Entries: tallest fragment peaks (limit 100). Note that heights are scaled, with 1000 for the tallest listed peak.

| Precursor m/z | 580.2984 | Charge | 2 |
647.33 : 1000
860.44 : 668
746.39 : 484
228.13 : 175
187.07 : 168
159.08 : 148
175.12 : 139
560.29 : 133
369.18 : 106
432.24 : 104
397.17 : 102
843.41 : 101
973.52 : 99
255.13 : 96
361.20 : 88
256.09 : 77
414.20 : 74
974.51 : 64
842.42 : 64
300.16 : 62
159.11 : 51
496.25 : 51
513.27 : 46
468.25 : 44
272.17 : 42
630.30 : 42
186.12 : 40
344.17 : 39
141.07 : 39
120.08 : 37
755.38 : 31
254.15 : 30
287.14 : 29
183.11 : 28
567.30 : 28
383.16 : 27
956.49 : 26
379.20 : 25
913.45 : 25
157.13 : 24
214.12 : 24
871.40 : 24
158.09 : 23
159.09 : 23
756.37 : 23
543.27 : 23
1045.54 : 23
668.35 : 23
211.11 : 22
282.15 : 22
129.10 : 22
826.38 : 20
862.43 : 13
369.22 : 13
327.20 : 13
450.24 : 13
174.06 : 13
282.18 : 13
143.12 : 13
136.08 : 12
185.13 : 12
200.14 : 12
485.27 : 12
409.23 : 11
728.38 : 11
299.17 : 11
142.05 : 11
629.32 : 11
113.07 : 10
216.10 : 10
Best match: N[Deamidated]ALNVSQAWR
Posterior probability: 55%
Competing matches: DALNVSQAWR (prob. 45%)
The fragments do not clearly separate these candidates.
Measured neutral mass: 1158.582 Da
Ion assignments (best match):
157.13: int AL-CO
158.09: y1-NH3+
159.08: a2+
159.09: W immonium
175.12: y1+
185.13: int AL
186.12: int NV-CO
187.07: b2+
200.14: int LN-CO
214.12: int NV
216.10: int SQ
228.13: int LN
282.15: b3-H2O+
287.14: int SQA
299.17: int ALN
300.16: b3+
327.20: int LNV
344.17: y2-NH3+
361.20: y2+
397.17: b4-NH3+
414.20: b4+
432.24: y3+
485.27: a5+
513.27: b5+
543.27: y4-NH3+
560.29: y4+
629.32: y5-H2O+
630.30: y5-NH3+
647.33: y5+
728.38: y6-H2O+
746.39: y6+
843.41: y7-NH3+
860.44: y7+
956.49: y8-NH3+
973.52: y8+

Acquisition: Organism: Homo sapiens. Protease: trypsin. The fragments were produced by HCD.